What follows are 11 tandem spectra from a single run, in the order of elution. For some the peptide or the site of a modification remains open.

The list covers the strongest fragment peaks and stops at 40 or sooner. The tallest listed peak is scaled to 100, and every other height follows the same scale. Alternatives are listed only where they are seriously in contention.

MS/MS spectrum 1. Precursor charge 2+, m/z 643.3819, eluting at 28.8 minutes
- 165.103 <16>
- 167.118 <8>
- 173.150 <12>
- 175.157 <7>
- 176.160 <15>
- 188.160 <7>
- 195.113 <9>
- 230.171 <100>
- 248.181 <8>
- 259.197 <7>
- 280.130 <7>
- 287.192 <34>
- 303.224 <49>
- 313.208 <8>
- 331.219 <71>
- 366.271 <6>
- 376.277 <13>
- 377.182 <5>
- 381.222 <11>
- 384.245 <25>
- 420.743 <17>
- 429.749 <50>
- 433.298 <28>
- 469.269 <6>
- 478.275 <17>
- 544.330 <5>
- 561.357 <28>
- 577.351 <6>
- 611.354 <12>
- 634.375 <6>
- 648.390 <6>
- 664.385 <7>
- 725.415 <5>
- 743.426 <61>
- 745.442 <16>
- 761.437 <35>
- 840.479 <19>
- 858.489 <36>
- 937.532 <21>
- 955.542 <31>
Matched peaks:
376.277 y1 +K[+229.1629]
433.298 y2 +G
561.357 y3 +Q
648.390 y4 +S
761.437 y5 +P[+15.9949]
381.222 y5^2
858.489 y6 +P
429.749 y6^2
955.542 y7 +P
478.275 y7^2
331.219 b1 +[+229.1629]-T
544.330 y3-17
743.426 y5-18
840.479 y6-18
420.743 y6-18^2
937.532 y7-18
469.269 y7-18^2
303.224 a1
634.375 prec-18^2
167.118 int PP-28
195.113 int PP
230.171 cleaved tag
Rank 1: [+229.1629]-TPPP[+15.9949]SQGK[+229.1629] [60%]; else [+229.1629]-TPP[+15.9949]PSQGK[+229.1629] [10%]
Same sequence; the site is what is uncertain.

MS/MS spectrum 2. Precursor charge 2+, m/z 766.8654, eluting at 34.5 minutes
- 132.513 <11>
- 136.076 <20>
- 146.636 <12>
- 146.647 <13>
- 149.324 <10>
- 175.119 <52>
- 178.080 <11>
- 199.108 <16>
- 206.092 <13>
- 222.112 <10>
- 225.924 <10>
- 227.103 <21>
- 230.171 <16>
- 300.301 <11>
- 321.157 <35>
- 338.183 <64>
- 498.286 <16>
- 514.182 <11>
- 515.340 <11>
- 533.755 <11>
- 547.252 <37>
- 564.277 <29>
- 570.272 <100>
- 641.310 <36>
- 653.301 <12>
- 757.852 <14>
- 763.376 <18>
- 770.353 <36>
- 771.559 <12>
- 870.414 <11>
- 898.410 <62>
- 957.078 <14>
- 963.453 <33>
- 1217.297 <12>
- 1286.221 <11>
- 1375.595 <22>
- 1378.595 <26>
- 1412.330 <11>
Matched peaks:
175.119 y1 +R
338.183 y2 +Y
564.277 y4 +PE
763.376 y6 +QA
963.453 y8 +AE
570.272 b3 +[+229.1629]-DQD[-18.0106]
641.310 b4 +A
770.353 b5 +E
898.410 b6 +Q
321.157 y2-17
547.252 y4-17
870.414 a6
757.852 prec-18^2
199.108 int PE-28
227.103 int PE
136.076 imm. Y
230.171 cleaved tag
Rank 1: [+229.1629]-DQD[-18.0106]AEQAPEYR [45%]; else [+229.1629]-D[-18.0106]QDAEQAPEYR [45%]
Same sequence; the site is what is uncertain.
Organism: Mus musculus

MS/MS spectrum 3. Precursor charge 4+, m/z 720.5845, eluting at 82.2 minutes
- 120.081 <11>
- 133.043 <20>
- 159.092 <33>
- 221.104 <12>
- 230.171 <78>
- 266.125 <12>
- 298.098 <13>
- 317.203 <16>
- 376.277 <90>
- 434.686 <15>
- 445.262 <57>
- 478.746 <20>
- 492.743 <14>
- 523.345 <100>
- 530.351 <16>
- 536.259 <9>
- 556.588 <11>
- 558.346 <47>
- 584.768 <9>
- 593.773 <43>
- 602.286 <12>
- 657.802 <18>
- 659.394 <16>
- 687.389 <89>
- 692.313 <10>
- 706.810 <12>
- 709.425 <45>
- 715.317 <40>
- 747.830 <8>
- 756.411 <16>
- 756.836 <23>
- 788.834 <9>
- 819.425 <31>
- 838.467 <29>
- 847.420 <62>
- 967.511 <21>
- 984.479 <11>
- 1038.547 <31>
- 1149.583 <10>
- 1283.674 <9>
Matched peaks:
376.277 y1 +K[+229.1629]
523.345 y2 +F
709.425 y3 +W
838.467 y4 +E
967.511 y5 +E
1038.547 y6 +A
317.203 b1 +[+229.1629]-S
445.262 b2 +Q
558.346 b3 +L
687.389 b4 +E
847.420 b5 +C[+57.0215]
984.479 b6 +H
492.743 b6^2
536.259 b7^2 +S
593.773 b8^2 +D
657.802 b9^2 +Q
715.317 b10^2 +N[+0.9840]
788.834 b11^2 +M[+15.9949]
1149.583 y7-17
584.768 b8-18^2
706.810 b10-17^2
530.351 a3
659.394 a4
819.425 a5
266.125 int HQ
298.098 int C[+57.0215]H
120.081 imm. F
133.043 imm. C(cam)
159.092 imm. W
230.171 cleaved tag
Rank 1: [+229.1629]-SQLEC[+57.0215]HSDQN[+0.9840]M[+15.9949]HQAEEWFK[+229.1629] [95%]
Modified residues: a TMT 6/10/11-plex tag on the N-terminus, carbamidomethylation on C5, deamidation on N10, oxidation on M11 and a TMT 6/10/11-plex tag on K19; Organism: Mus musculus; Stretches of unproven order: H12-Q13

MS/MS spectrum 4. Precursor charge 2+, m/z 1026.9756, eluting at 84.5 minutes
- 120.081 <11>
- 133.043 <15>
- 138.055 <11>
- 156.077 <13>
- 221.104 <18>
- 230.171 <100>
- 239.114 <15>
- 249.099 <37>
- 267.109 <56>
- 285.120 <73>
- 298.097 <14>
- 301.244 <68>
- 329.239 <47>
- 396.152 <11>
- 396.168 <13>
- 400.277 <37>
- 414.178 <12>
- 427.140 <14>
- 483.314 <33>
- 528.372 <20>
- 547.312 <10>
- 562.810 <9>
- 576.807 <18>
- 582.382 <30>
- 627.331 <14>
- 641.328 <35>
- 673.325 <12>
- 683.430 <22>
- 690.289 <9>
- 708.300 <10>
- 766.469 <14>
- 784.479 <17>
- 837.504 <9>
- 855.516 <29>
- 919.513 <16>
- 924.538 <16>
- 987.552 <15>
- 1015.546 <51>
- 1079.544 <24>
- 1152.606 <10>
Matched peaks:
285.120 y2 +HE
708.300 y5 +FFE
329.239 b1 +[+229.1629]-V
400.277 b2 +A
547.312 b3 +M[+15.9949]
919.513 b7
1079.544 b8 +C[+57.0215]
673.325 b10^2 +HE
267.109 y2-18
396.152 y3-18
690.289 y5-18
483.314 b3-64
582.382 b4-64
683.430 b5-64
784.479 b6-64
855.516 b7-64
1015.546 b8-64
1152.606 b9-64
301.244 a1
396.168 int HEF-18
414.178 int HEF
427.140 int C[+57.0215]HE
120.081 imm. F
133.043 imm. C(cam)
230.171 cleaved tag
Rank 1: [+229.1629]-VAM[+15.9949]VTTAC[+57.0215]HEFFEHE [99%]
Modified residues: a TMT 6/10/11-plex tag on the N-terminus, oxidation on M3 and carbamidomethylation on C8; Organism: Mus musculus; Stretches of unproven order: V4-A7, H9-E10, F11-E13, H14-E15

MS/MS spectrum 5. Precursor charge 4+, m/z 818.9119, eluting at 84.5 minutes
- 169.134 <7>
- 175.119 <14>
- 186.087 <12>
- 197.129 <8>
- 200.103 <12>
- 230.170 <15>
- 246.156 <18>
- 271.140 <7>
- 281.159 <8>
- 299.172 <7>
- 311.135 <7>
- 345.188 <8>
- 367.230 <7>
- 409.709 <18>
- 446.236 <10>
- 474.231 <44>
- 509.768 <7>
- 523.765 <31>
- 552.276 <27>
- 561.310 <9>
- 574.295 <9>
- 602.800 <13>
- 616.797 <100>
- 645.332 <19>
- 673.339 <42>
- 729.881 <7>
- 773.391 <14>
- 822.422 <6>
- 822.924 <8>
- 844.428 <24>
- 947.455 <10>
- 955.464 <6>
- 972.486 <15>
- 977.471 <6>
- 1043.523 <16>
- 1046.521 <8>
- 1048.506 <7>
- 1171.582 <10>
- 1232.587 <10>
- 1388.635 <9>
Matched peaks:
175.119 y1 +R
246.156 y2 +A
446.236 y4 +AE
574.295 y5 +Q
645.332 y6 +A
773.391 y7 +Q
844.428 y8 +A
972.486 y9 +Q
1043.523 y10 +A
1171.582 y12 +GA
1388.635 y14 +GC[+57.0215]
367.230 b1 +[+229.1629]-H
561.310 b2 +H[+57.0215]
281.159 b2^2
345.188 b3^2 +Q
409.709 b4^2 +E
947.455 b5 +E
474.231 b5^2
1046.521 b6 +V
523.765 b6^2
552.276 b7^2 +G
1232.587 b8 +E
616.797 b8^2
673.339 b9^2 +L
729.881 b10^2 +L
822.422 b12^2 +GQ
955.464 y9-17
186.087 int GQ
200.103 int AQ
271.140 int AAQ
299.172 int LGQ
230.170 cleaved tag
822.924 b12^2 13C
Rank 1: [+229.1629]-HH[+57.0215]QEEVGELLGQIQGC[+57.0215]GAAQAQAQAEAR [70%]

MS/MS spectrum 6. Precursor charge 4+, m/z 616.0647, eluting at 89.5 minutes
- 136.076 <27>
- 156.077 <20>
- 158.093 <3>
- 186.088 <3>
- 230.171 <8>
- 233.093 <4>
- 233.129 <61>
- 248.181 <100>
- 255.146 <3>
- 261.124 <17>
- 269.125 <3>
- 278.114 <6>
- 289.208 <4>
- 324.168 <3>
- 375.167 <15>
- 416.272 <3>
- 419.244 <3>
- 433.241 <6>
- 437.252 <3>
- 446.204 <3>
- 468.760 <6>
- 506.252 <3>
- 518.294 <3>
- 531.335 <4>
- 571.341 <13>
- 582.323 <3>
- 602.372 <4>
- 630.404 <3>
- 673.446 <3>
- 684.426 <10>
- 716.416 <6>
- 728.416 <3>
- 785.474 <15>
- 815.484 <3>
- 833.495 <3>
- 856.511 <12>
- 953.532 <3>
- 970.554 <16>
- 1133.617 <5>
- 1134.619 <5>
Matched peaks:
728.416 b5
433.241 b6^2 +H
468.760 b7^2 +A
518.294 b8^2 +V
582.323 b9^2 +Q
158.093 y1-17
506.252 y3-18
230.171 cleaved tag
Rank 1: [+229.1629]-AQLEGHAVQSTLQSEEW[+15.9949]FR [35%]

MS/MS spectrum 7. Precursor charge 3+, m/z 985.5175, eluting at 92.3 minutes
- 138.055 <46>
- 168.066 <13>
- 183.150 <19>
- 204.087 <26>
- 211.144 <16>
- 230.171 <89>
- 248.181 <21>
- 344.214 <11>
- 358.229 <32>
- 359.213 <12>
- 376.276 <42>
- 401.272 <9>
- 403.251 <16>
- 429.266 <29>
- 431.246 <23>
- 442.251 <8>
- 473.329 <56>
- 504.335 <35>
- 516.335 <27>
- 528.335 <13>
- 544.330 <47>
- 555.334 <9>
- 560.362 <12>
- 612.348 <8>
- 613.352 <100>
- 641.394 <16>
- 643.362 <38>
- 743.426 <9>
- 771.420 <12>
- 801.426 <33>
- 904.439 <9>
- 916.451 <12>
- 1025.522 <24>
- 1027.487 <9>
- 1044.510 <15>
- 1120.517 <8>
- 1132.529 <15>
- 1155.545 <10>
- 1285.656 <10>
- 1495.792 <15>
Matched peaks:
376.276 y1 +K[+229.1629]
504.335 y2 +Q
641.394 y3 +H
801.426 y4 +C[+57.0215]
916.451 y5 +D
1044.510 y6 +Q
1285.656 y8 +LQ
1495.792 y10 +PL
344.214 b1 +[+229.1629]-N
431.246 b2 +S
544.330 b3 +L
904.439 b6 +C[+57.0215]P[+15.9949]S
1132.529 b9 +GGN
1027.487 y6-17
1155.545 y7-17
403.251 a2
516.335 a3
230.171 cleaved tag
Rank 1: [+229.1629]-NSLC[+57.0215]P[+15.9949]SGGNILTPLLQQDC[+57.0215]HQK[+229.1629] [75%]

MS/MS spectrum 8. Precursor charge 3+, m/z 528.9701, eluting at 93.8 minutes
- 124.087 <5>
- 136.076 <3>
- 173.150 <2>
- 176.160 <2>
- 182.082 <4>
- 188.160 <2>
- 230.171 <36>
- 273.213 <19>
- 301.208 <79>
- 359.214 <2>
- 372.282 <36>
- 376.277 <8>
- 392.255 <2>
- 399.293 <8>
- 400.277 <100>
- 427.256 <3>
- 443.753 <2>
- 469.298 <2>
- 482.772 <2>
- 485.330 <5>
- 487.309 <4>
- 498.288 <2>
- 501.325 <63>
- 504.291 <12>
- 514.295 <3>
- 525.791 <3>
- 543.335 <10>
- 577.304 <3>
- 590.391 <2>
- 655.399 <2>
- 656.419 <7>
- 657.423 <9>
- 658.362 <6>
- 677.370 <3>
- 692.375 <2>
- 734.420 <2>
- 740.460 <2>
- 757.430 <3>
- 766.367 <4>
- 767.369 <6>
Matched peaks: none made
Rank 1: no peptide assigned

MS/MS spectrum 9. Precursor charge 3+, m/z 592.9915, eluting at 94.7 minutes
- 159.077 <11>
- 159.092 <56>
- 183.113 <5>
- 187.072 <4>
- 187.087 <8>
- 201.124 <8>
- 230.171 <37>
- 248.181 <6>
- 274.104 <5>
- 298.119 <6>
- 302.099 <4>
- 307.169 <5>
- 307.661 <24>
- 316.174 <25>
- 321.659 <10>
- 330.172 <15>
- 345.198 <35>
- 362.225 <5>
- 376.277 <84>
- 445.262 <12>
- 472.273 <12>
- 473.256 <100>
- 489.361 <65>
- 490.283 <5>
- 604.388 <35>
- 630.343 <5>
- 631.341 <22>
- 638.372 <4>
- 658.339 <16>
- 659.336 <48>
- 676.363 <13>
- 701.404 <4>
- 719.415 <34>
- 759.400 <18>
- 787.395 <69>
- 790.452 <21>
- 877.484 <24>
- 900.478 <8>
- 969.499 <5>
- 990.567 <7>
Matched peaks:
376.277 y1 +K[+229.1629]
489.361 y2 +L
604.388 y3 +D
719.415 y4 +D
790.452 y5 +A
877.484 y6 +S
990.567 y7 +L
345.198 b1 +[+229.1629]-N[+0.9840]
473.256 b2 +Q
659.336 b3 +W
787.395 b4 +Q
900.478 b5 +L
701.404 y4-18
969.499 b6-18
445.262 a2
631.341 a3
759.400 a4
159.077 int SA
183.113 int LS-18
187.072 int AD
201.124 int LS
274.104 int SAD
302.099 int ADD
159.092 imm. W
230.171 cleaved tag
Rank 1: [+229.1629]-N[+0.9840]QWQLSADDLK[+229.1629] [99%]
Modified residues: a TMT 6/10/11-plex tag on the N-terminus, deamidation on N1 and a TMT 6/10/11-plex tag on K11; Organism: Mus musculus; Stretches of unproven order: none

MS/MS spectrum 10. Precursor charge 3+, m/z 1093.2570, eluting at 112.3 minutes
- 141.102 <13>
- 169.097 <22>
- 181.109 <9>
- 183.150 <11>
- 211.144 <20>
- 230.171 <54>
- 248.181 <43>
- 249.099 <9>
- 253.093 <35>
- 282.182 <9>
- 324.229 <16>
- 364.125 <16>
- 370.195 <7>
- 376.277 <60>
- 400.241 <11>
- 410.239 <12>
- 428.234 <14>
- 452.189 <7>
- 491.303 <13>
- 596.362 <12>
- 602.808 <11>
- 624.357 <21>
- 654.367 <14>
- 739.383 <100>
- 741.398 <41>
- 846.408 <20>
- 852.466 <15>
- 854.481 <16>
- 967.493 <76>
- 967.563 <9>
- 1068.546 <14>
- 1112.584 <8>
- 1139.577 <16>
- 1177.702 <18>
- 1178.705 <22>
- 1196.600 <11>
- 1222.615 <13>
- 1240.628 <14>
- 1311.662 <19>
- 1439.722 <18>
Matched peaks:
376.277 y1 +K[+229.1629]
491.303 y2 +D
654.367 y3 +Y
741.398 y4 +S
854.481 y5 +I
967.563 y6 +L
1177.702 y8 +PL
428.234 b2 +[+229.1629]-Q[-17.0265]S
624.357 b4 +PV
739.383 b5 +D
852.466 b6 +I
967.493 b7 +D
1068.546 b8 +T
1139.577 b9 +A
1240.628 b10 +T
1311.662 b11 +A
1439.722 b12 +Q
846.408 b14^2 +HD
1222.615 b10-18
400.241 a2
596.362 a4
141.102 int PA-28
169.097 int PA
183.150 int PL-28
211.144 int PL
253.093 int HD
282.182 int PAL
324.229 int PLL
410.239 int PALQ
452.189 int AQHD
230.171 cleaved tag
1178.705 y8 13C
Rank 1: [+229.1629]-Q[-17.0265]SPVDIDTATAQHDPALQPLLISYDK[+229.1629] [75%]

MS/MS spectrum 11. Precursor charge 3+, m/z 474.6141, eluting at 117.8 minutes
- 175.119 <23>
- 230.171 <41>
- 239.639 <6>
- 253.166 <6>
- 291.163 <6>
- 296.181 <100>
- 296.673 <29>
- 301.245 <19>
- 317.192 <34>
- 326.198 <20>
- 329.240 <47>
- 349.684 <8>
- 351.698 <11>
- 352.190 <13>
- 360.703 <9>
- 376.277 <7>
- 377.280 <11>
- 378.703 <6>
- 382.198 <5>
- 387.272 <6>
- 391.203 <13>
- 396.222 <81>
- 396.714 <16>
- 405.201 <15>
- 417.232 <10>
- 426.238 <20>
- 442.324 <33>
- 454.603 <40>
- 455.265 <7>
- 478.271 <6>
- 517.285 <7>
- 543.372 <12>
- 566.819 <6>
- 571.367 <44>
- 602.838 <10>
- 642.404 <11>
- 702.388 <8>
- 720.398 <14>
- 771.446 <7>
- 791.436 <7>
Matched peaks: none made
Rank 1: not identified

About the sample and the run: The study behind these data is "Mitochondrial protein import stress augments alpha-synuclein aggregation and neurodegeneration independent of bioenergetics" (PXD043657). The origin of the sample is Mus musculus. Sample details: material: spinal cord, Triton X-100 insoluble fraction; extract: 0.5% Triton X-100 insoluble fraction. Protease for the digest: trypsin. Measured on Orbitrap Fusion Lumos.